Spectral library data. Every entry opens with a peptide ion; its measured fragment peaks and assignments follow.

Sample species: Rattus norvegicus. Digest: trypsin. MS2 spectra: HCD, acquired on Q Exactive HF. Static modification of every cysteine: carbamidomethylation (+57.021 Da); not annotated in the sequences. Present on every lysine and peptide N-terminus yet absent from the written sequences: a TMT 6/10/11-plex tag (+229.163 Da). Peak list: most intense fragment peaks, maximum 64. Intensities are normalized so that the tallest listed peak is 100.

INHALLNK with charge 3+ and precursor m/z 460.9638
<peaks>
102.0555 (10.5)
110.0717 (20.7) [Imm-H]
112.0872 (6.3)
116.0708 (5.0)
120.0813 (8.2)
136.0761 (2.9)
158.0927 (8.6)
175.1192 (45.0)
217.0021 (2.8)
217.0242 (4.2)
230.1705 (33.1) [cleaved tag]
248.1816 (4.3)
269.1238 (4.1)
283.6844 (9.7)
297.6819 (24.1) [b3++]
315.2602 (3.2) [a1]
322.1879 (3.1) [int. HAL]
329.2392 (8.4)
331.2186 (2.6)
333.2010 (12.9) [b4++]
343.2548 (6.6) [b1]
355.2310 (2.9)
359.2115 (3.4)
376.2763 (26.9) [y1]
383.2352 (3.7)
383.7357 (100.0)
409.2061 (8.0)
413.7174 (3.4)
430.2494 (2.6)
433.2233 (3.2)
442.2281 (8.6)
444.3056 (3.5)
451.2281 (6.0)
457.2989 (12.8) [b2]
472.2980 (16.5)
473.2917 (3.5) [y2-NH3]
487.3096 (6.0)
489.3724 (2.9)
490.3188 (13.3) [y2]
501.2887 (4.1)
504.3351 (11.3)
511.2858 (3.7)
512.7606 (2.5)
556.2821 (7.1)
580.2714 (4.0)
591.3713 (4.0)
594.3568 (5.3) [b3]
603.4035 (13.0) [y3]
609.3405 (6.2)
612.3299 (4.7)
612.8264 (6.4)
616.3151 (53.1)
619.3664 (15.3)
624.3671 (3.0)
693.3639 (4.1)
716.4880 (5.9) [y4]
720.4127 (5.6)
744.4931 (3.5)
745.3981 (2.9)
748.4078 (19.3)
763.3940 (3.4)
764.3939 (10.0)
765.3965 (19.4)
883.4435 (2.4)
</peaks>
Conf.: 99%